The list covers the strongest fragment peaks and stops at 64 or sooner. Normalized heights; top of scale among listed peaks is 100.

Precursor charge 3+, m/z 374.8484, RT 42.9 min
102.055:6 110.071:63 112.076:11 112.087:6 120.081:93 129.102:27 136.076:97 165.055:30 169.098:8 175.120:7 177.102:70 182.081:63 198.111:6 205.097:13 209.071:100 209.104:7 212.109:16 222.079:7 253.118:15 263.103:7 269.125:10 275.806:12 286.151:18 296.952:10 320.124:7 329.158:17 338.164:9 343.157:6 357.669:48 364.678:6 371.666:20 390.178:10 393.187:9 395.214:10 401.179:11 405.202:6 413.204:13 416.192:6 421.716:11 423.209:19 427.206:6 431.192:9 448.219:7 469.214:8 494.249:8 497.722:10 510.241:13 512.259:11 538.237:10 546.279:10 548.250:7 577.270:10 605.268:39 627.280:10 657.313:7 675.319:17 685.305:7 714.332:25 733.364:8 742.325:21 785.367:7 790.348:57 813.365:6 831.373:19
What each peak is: 102.055 = immonium E, 110.071 = immonium H, 112.087 = immonium R-NH3, 120.081 = immonium F, 136.076 = immonium Y, 169.098 = b2-NH3+, 177.102 = internal GF-CO, 182.081 = y1+, 205.097 = internal GF, 209.104 = internal HA, 253.118 = y2+, 263.103 = internal FD, 286.151 = internal ER, 320.124 = internal GFD, 329.158 = y5-H2O++, 338.164 = y5++, 390.178 = y3+, 401.179 = internal DER, 405.202 = internal ERH-H2O, 423.209 = internal ERH, 427.206 = b7-NH3++, 431.192 = b4-NH3+, 448.219 = b4+, 469.214 = y7++, 494.249 = internal ERHA, 497.722 = y8++, 538.237 = internal DERH, 546.279 = y4+, 548.250 = internal FDER, 657.313 = y5-H2O+, 675.319 = y5+, 733.364 = b6+, 790.348 = y6+
Potential peptides:
#1 KGFDERHAY [firm, 99%]
Formula: C50H71N15O15; Matched intensity: 57%; Backbone bonds with an ion: 8 of 8; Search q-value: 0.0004; Measured neutral mass: 1121.523 Da; Order not shown by the fragments: none

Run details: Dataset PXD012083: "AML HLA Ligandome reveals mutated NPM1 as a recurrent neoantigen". This sample is of Homo sapiens origin. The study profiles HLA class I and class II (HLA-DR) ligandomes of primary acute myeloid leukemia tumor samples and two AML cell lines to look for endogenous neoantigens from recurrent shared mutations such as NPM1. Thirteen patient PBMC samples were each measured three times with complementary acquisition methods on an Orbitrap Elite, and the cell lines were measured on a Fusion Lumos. Sample details: material: peripheral blood mononuclear cells; clinical group: acute myeloid leukemia; extract: HLA-bound peptides (immunoprecipitation). Was there a digestion step? No, the peptides were measured without protease treatment. Which fragmentation method? HCD.